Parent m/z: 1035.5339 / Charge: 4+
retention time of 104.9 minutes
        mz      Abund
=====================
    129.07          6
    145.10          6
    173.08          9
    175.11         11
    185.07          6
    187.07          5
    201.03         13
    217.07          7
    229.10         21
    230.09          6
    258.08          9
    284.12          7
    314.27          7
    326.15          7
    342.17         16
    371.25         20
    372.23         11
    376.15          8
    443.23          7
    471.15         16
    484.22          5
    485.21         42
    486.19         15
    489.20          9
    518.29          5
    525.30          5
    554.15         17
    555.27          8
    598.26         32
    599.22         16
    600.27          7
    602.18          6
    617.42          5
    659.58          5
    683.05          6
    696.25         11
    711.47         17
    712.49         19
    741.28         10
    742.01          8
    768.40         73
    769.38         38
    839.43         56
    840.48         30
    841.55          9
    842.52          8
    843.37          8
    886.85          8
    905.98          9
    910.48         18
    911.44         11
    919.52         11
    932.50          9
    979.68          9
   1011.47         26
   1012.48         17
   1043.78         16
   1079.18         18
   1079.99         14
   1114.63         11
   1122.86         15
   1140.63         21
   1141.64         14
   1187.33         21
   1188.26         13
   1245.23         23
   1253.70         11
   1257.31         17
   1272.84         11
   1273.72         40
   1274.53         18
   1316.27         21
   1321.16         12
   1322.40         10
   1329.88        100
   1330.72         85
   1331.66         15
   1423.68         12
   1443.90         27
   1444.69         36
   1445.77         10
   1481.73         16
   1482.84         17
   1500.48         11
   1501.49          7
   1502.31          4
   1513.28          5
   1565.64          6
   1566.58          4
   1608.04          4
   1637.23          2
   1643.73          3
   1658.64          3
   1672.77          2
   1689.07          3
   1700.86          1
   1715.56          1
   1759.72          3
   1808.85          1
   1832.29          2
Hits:
1) SLADIQQ[Deamidated]RYPHLPYQFQASENGLPMIETAAGLLNPVR (prob. 0.15)
2) SLADIQ[Deamidated]QRYPHLPYQFQASENGLPMIETAAGLLNPVR (prob. 0.15)
3) SLADIQQRYPHLPYQFQASEN[Deamidated]GLPMIETAAGLLNPVR (prob. 0.15)
The site of the modification is ambiguous.
Matched peaks for the leading candidate:
y1: 175.11
y3: 371.25
y4: 485.21
y5: 598.26
y6: 711.47
y7: 768.40
y8: 839.43
y9: 910.48
y10: 1011.47
y11: 1140.63
y12: 1253.70
y14: 1481.73
y14^2: 741.28
b2: 201.03
b12: 1423.68
b12^2: 712.49
b20^2: 1187.33
b22^2: 1272.84
b23^2: 1329.88
b23^3: 886.85
b25^2: 1443.90
b26^2: 1500.48
a2: 173.08
b27^3 or b17^2: 1043.78
y4 13C: 486.19
y5 13C: 599.22
y7 13C: 769.38
y8 13C: 840.48
y9 13C: 911.44
y10 13C: 1012.48
y11 13C: 1141.64
y14 13C: 1482.84

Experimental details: The proteins had been digested by trypsin. Instrument: Orbitrap Fusion (fragmentation by HCD). MS2 resolution: low (0.5 m/z tolerance).